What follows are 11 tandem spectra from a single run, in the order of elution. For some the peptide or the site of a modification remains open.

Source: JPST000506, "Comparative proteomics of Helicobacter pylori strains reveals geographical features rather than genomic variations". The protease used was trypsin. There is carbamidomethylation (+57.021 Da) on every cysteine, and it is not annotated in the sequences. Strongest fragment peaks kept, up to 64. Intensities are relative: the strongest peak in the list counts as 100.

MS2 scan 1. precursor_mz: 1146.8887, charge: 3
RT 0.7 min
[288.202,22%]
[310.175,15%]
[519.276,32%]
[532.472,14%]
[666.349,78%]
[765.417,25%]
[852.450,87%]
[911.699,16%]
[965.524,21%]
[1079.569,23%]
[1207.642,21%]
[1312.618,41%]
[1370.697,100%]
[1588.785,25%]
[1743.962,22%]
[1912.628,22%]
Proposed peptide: FTHPISEDYGNVFEYGVIYQNLSVFSGLDK (confidence 85%)
Mods: none
Matched intensity: 69%
Backbone bonds with an ion: 8 of 29
Ions assigned:
[288.202,22%] [?]
[310.175,15%] [?]
[519.276,32%] [y(5)]
[532.472,14%] [?]
[666.349,78%] [y(6)]
[765.417,25%] [y(7)]
[852.450,87%] [y(8)]
[911.699,16%] [?]
[965.524,21%] [y(9)]
[1079.569,23%] [y(10)]
[1207.642,21%] [y(11)]
[1312.618,41%] [?]
[1370.697,100%] [y(12)]
[1588.785,25%] [?]
[1743.962,22%] [?]
[1912.628,22%] [?]

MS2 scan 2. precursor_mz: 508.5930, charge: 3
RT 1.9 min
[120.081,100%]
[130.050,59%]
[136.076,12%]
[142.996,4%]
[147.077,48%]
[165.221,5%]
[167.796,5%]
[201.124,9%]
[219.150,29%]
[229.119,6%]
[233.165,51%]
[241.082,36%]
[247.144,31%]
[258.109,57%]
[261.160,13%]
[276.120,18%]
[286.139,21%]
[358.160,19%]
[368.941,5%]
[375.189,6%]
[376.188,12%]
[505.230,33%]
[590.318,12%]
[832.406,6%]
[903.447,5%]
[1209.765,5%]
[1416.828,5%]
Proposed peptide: FIEDLVDAVFVEQ (confidence 98%)
Mods: none
Matched intensity: 86%
Backbone bonds with an ion: 7 of 12
Ions assigned:
[120.081,100%] [imm F]
[130.050,59%] [y(1)-NH3]
[136.076,12%] [?]
[142.996,4%] [?]
[147.077,48%] [y(1)]
[165.221,5%] [?]
[167.796,5%] [?]
[201.124,9%] [internal DL-CO]
[219.150,29%] [internal VF-CO]
[229.119,6%] [internal DL]
[233.165,51%] [a(2)]
[241.082,36%] [?]
[247.144,31%] [internal VF]
[258.109,57%] [y(2)-H2O]
[261.160,13%] [b(2)]
[276.120,18%] [y(2)]
[286.139,21%] [internal VDA]
[358.160,19%] [y(3)-NH3]
[368.941,5%] [?]
[375.189,6%] [y(3)]
[376.188,12%] [internal FVE]
[505.230,33%] [b(4)]
[590.318,12%] [?]
[832.406,6%] [b(7)]
[903.447,5%] [b(8)]
[1209.765,5%] [?]
[1416.828,5%] [?]

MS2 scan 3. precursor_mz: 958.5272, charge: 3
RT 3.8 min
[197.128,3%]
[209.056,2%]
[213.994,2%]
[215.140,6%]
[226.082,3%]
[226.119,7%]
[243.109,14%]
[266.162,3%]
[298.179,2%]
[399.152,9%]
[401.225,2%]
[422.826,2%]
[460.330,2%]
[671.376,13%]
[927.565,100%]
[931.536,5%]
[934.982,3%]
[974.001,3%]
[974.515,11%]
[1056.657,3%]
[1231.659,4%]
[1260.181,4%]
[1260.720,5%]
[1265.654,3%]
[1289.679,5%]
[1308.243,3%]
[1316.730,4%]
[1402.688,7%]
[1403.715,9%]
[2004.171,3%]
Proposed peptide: NQIDNLEHVLLASFSHKPIITLSQR (confidence 60%)
Ions assigned:
[197.128,3%] [internal IT-H2O]
[209.056,2%] [?]
[213.994,2%] [?]
[215.140,6%] [internal IT]
[226.082,3%] [b(2)-NH3]
[226.119,7%] [?]
[243.109,14%] [b(2)]
[266.162,3%] [internal HK]
[298.179,2%] [?]
[399.152,9%] [?]
[401.225,2%] [?]
[422.826,2%] [?]
[460.330,2%] [?]
[671.376,13%] [?]
[927.565,100%] [y(8)]
[931.536,5%] [?]
[934.982,3%] [?]
[974.001,3%] [b(17)^2+]
[974.515,11%] [?]
[1056.657,3%] [?]
[1231.659,4%] [?]
[1260.181,4%] [?]
[1260.720,5%] [?]
[1265.654,3%] [?]
[1289.679,5%] [b(11)]
[1308.243,3%] [?]
[1316.730,4%] [?]
[1402.688,7%] [?]
[1403.715,9%] [?]
[2004.171,3%] [?]

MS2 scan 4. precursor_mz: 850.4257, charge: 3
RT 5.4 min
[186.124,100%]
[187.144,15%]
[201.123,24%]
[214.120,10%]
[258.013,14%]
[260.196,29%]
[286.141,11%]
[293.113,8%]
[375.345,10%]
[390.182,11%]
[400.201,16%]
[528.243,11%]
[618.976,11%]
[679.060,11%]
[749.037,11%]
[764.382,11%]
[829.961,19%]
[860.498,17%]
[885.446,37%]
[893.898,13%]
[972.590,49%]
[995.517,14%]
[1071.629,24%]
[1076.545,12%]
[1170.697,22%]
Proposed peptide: NVWCANFNGGMQVVLAGIKDDLK (confidence 90%)
Mods: only the fixed ones
Matched intensity: 52%
Backbone bonds with an ion: 7 of 22
Ions assigned:
[186.124,100%] [a(2)]
[187.144,15%] [?]
[201.123,24%] [?]
[214.120,10%] [b(2)]
[258.013,14%] [?]
[260.196,29%] [y(2)]
[286.141,11%] [?]
[293.113,8%] [?]
[375.345,10%] [?]
[390.182,11%] [?]
[400.201,16%] [b(3)]
[528.243,11%] [?]
[618.976,11%] [?]
[679.060,11%] [?]
[749.037,11%] [?]
[764.382,11%] [?]
[829.961,19%] [?]
[860.498,17%] [?]
[885.446,37%] [?]
[893.898,13%] [?]
[972.590,49%] [y(9)]
[995.517,14%] [y(19)^2+]
[1071.629,24%] [y(10)]
[1076.545,12%] [?]
[1170.697,22%] [y(11)]

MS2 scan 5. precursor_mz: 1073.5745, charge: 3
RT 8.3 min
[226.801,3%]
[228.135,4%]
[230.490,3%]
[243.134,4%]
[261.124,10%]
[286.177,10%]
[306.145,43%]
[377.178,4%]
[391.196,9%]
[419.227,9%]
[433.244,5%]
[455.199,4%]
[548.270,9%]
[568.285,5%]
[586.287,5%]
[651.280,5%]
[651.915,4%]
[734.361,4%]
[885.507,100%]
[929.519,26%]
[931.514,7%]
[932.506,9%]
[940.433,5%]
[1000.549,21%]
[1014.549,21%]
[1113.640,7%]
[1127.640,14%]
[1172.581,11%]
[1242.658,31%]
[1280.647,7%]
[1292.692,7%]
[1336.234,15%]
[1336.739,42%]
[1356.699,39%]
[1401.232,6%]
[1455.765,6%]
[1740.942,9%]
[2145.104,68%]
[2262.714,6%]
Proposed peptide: SAFLEPISVHFHIGSQLLDLEPIIEASQK (confidence 90%)
Mods: none
Matched intensity: 52%
Backbone bonds with an ion: 10 of 28
Ions assigned:
[226.801,3%] [?]
[228.135,4%] [?]
[230.490,3%] [?]
[243.134,4%] [internal LE]
[261.124,10%] [?]
[286.177,10%] [?]
[306.145,43%] [b(3)]
[377.178,4%] [?]
[391.196,9%] [?]
[419.227,9%] [b(4)]
[433.244,5%] [y(4)]
[455.199,4%] [?]
[548.270,9%] [b(5)]
[568.285,5%] [?]
[586.287,5%] [?]
[651.280,5%] [?]
[651.915,4%] [?]
[734.361,4%] [?]
[885.507,100%] [y(8)]
[929.519,26%] [?]
[931.514,7%] [?]
[932.506,9%] [b(17)^2+]
[940.433,5%] [?]
[1000.549,21%] [?]
[1014.549,21%] [y(9)]
[1113.640,7%] [?]
[1127.640,14%] [y(10)]
[1172.581,11%] [?]
[1242.658,31%] [y(11)]
[1280.647,7%] [?]
[1292.692,7%] [?]
[1336.234,15%] [y(24)^2+]
[1336.739,42%] [y(24)^2+ 13C]
[1356.699,39%] [?]
[1401.232,6%] [?]
[1455.765,6%] [?]
[1740.942,9%] [y(16)]
[2145.104,68%] [?]
[2262.714,6%] [?]

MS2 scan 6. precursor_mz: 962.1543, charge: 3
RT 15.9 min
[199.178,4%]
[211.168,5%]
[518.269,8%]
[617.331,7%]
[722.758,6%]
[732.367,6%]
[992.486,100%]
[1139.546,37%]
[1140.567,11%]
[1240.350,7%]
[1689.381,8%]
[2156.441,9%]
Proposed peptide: FALGLIGGVQLAGNTWM[Oxidation]FPYDVNQTR (confidence 60%)
Ions assigned:
[199.178,4%] [?]
[211.168,5%] [?]
[518.269,8%] [y(4)]
[617.331,7%] [y(5)]
[722.758,6%] [?]
[732.367,6%] [y(6)]
[992.486,100%] [y(8)]
[1139.546,37%] [y(9)]
[1140.567,11%] [?]
[1240.350,7%] [?]
[1689.381,8%] [?]
[2156.441,9%] [?]

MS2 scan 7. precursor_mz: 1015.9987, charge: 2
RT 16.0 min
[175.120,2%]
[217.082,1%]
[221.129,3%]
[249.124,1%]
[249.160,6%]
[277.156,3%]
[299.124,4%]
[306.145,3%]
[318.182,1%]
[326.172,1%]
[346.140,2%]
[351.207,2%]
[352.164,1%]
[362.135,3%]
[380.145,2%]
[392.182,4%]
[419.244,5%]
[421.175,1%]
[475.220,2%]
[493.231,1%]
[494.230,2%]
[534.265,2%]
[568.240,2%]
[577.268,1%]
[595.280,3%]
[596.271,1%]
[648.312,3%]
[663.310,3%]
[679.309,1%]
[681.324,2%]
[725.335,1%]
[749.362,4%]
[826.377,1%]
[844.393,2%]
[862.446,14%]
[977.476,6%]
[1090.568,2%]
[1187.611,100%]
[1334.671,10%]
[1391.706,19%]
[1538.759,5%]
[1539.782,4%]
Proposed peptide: LYDTFGFPLDLTNDMLR (confidence 99%)
Mods: none
Matched intensity: 88%
Backbone bonds with an ion: 14 of 16
Ions assigned:
[175.120,2%] [y(1)]
[217.082,1%] [internal DT]
[221.129,3%] [internal TF-CO]
[249.124,1%] [internal TF]
[249.160,6%] [a(2)]
[277.156,3%] [b(2)]
[299.124,4%] [?]
[306.145,3%] [internal TFG]
[318.182,1%] [?]
[326.172,1%] [internal PLD]
[346.140,2%] [?]
[351.207,2%] [?]
[352.164,1%] [internal FGF]
[362.135,3%] [internal YDT-H2O]
[380.145,2%] [internal YDT]
[392.182,4%] [b(3)]
[419.244,5%] [y(3)]
[421.175,1%] [internal DTFG]
[475.220,2%] [b(4)-H2O]
[493.231,1%] [b(4)]
[494.230,2%] [?]
[534.265,2%] [y(4)]
[568.240,2%] [?]
[577.268,1%] [?]
[595.280,3%] [?]
[596.271,1%] [?]
[648.312,3%] [y(5)]
[663.310,3%] [?]
[679.309,1%] [b(6)-H2O]
[681.324,2%] [?]
[725.335,1%] [?]
[749.362,4%] [y(6)]
[826.377,1%] [b(7)-H2O]
[844.393,2%] [b(7)]
[862.446,14%] [y(7)]
[977.476,6%] [y(8)]
[1090.568,2%] [y(9)]
[1187.611,100%] [y(10)]
[1334.671,10%] [y(11)]
[1391.706,19%] [y(12)]
[1538.759,5%] [y(13)]
[1539.782,4%] [?]

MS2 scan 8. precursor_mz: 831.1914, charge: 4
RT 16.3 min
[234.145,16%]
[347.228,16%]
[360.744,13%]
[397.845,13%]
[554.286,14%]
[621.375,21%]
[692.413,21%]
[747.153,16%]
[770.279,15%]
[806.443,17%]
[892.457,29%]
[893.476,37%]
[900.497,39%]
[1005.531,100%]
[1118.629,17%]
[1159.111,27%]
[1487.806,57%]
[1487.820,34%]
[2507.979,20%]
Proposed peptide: LGVEAEVHGIIGATENMIGPAAYKPDDILISK (confidence 60%)
Ions assigned:
[234.145,16%] [y(2)]
[347.228,16%] [y(3)]
[360.744,13%] [?]
[397.845,13%] [?]
[554.286,14%] [?]
[621.375,21%] [?]
[692.413,21%] [?]
[747.153,16%] [?]
[770.279,15%] [?]
[806.443,17%] [?]
[892.457,29%] [b(9)]
[893.476,37%] [?]
[900.497,39%] [y(8)]
[1005.531,100%] [b(10)]
[1118.629,17%] [b(11)]
[1159.111,27%] [y(22)^2+]
[1487.806,57%] [y(14)]
[1487.820,34%] [?]
[2507.979,20%] [?]

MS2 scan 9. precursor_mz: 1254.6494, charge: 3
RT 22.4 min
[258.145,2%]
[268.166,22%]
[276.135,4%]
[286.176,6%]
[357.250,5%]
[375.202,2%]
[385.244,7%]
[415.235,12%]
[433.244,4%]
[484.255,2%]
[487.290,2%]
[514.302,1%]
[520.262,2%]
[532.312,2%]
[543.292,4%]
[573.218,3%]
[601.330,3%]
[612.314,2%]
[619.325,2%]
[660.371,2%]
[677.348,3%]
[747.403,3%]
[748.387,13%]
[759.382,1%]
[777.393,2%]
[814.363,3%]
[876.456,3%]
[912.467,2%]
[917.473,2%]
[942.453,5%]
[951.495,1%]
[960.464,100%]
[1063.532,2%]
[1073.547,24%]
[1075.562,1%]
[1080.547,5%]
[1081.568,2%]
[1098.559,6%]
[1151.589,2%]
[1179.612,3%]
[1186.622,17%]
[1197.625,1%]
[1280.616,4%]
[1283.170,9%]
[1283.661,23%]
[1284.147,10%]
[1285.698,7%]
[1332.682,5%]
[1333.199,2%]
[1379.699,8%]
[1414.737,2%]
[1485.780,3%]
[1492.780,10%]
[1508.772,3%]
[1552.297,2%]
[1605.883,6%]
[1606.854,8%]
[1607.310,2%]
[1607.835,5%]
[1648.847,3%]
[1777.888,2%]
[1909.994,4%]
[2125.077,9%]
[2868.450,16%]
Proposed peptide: VSVVFQSFGFVPIETPHLEYAEVLLPDASSDIQK (confidence 99%)
Mods: none
Matched intensity: 75%
Backbone bonds with an ion: 20 of 33
Ions assigned:
[258.145,2%] [y(2)-NH3]
[268.166,22%] [b(3)-H2O]
[276.135,4%] [internal FQ]
[286.176,6%] [b(3)]
[357.250,5%] [a(4)]
[375.202,2%] [internal VFQ]
[385.244,7%] [b(4)]
[415.235,12%] [?]
[433.244,4%] [internal SVVF]
[484.255,2%] [?]
[487.290,2%] [?]
[514.302,1%] [b(5)-H2O]
[520.262,2%] [?]
[532.312,2%] [b(5)]
[543.292,4%] [?]
[573.218,3%] [internal PDASSD]
[601.330,3%] [?]
[612.314,2%] [?]
[619.325,2%] [?]
[660.371,2%] [b(6)]
[677.348,3%] [y(6)]
[747.403,3%] [b(7)]
[748.387,13%] [y(7)]
[759.382,1%] [?]
[777.393,2%] [?]
[814.363,3%] [?]
[876.456,3%] [b(8)-H2O]
[912.467,2%] [?]
[917.473,2%] [?]
[942.453,5%] [y(9)-H2O]
[951.495,1%] [b(9)]
[960.464,100%] [y(9)]
[1063.532,2%] [?]
[1073.547,24%] [y(10)]
[1075.562,1%] [?]
[1080.547,5%] [b(10)-H2O]
[1081.568,2%] [?]
[1098.559,6%] [b(10)]
[1151.589,2%] [?]
[1179.612,3%] [b(11)-H2O]
[1186.622,17%] [y(11)]
[1197.625,1%] [b(11)]
[1280.616,4%] [?]
[1283.170,9%] [y(23)^2+]
[1283.661,23%] [y(23)^2+ 13C]
[1284.147,10%] [?]
[1285.698,7%] [y(12)]
[1332.682,5%] [y(24)^2+]
[1333.199,2%] [?]
[1379.699,8%] [?]
[1414.737,2%] [y(13)]
[1485.780,3%] [y(14)]
[1492.780,10%] [?]
[1508.772,3%] [?]
[1552.297,2%] [?]
[1605.883,6%] [?]
[1606.854,8%] [?]
[1607.310,2%] [y(29)-NH3^2+]
[1607.835,5%] [?]
[1648.847,3%] [y(15)]
[1777.888,2%] [y(16)]
[1909.994,4%] [?]
[2125.077,9%] [y(19)]
[2868.450,16%] [y(26)]

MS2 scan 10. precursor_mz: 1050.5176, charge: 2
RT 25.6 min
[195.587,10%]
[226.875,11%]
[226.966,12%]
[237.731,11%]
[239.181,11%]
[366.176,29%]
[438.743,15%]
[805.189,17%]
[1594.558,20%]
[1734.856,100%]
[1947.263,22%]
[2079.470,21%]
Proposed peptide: DLHPFLTYMAFFNENLK (confidence 60%)
Ions assigned:
[195.587,10%] [?]
[226.875,11%] [?]
[226.966,12%] [?]
[237.731,11%] [?]
[239.181,11%] [?]
[366.176,29%] [b(3)]
[438.743,15%] [?]
[805.189,17%] [?]
[1594.558,20%] [?]
[1734.856,100%] [y(14)]
[1947.263,22%] [?]
[2079.470,21%] [?]

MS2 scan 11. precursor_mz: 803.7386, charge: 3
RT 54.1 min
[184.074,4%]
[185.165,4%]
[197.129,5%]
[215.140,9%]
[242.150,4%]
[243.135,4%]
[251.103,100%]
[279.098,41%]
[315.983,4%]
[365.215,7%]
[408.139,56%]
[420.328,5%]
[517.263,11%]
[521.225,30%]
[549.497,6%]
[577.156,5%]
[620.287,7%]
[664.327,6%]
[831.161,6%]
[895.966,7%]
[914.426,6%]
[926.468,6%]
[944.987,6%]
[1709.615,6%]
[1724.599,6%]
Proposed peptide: DYEIVLQVGDTLHDFDALFAK (confidence 45%); alternatively DYEIVLQVGDTLHDFDAIFAK (confidence 45%)
Mass alone cannot separate the I and L versions.
Ions assigned (best match):
[184.074,4%] [?]
[185.165,4%] [?]
[197.129,5%] [internal TL-H2O]
[215.140,9%] [internal TL]
[242.150,4%] [internal LQ]
[243.135,4%] [internal EI]
[251.103,100%] [a(2)]
[279.098,41%] [b(2)]
[315.983,4%] [?]
[365.215,7%] [y(3)]
[408.139,56%] [b(3)]
[420.328,5%] [?]
[517.263,11%] [?]
[521.225,30%] [b(4)]
[549.497,6%] [?]
[577.156,5%] [?]
[620.287,7%] [b(5)]
[664.327,6%] [?]
[831.161,6%] [?]
[895.966,7%] [?]
[914.426,6%] [?]
[926.468,6%] [y(8)]
[944.987,6%] [y(17)^2+]
[1709.615,6%] [?]
[1724.599,6%] [?]